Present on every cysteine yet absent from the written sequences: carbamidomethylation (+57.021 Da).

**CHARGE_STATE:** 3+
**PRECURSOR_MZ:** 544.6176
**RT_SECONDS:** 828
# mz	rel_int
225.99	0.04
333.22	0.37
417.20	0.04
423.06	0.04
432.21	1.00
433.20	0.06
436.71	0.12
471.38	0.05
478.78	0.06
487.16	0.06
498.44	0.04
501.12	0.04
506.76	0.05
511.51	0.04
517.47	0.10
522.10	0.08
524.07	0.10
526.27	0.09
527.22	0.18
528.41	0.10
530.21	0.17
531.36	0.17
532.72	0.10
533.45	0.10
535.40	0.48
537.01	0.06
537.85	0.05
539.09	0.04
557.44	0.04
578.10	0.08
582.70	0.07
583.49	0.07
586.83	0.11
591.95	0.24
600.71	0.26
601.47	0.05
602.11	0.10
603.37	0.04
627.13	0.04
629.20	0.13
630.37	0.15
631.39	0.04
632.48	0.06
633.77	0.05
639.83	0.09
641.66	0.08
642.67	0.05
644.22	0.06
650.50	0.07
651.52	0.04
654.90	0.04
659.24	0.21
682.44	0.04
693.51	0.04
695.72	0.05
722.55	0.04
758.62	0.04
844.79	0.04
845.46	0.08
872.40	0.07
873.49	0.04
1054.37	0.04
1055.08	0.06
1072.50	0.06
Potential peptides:
  IKGTSDQDQNLVSAR	high, 99%
Modifications: none
Calculated monoisotopic mass: 1630.8275 Da
Protein match: Serine-type D-Ala-D-Ala carboxypeptidase (dacA2, F9UN64)
Residues: 184-198
Precursor neutral mass: 1630.831 Da
Matched peaks: 333.22 y_3, 432.21 y_4, 659.24 y_6, 602.11 b_6, 845.46 b_8, 600.71 b_11^2, 650.50 b_12^2, 527.22 y_5-H2O, 535.40 b_10-H2O^2, 591.95 b_11-H2O^2, 433.20 y_4 13C

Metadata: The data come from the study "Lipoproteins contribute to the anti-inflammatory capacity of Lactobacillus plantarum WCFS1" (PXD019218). Sample from Lactiplantibacillus plantarum WCFS1. The sample: strain: WCFS1; material: culture supernatant proteins; medium: chemically defined medium; extract: TCA precipitation, SDS-PAGE gel slices; genotype: lgt deletion mutant; fraction: gel slice 5. Protease for the digest: trypsin. Precursors were fragmented using CID; instrument: LTQ Orbitrap. Fragment m/z values are accurate only to about 0.5.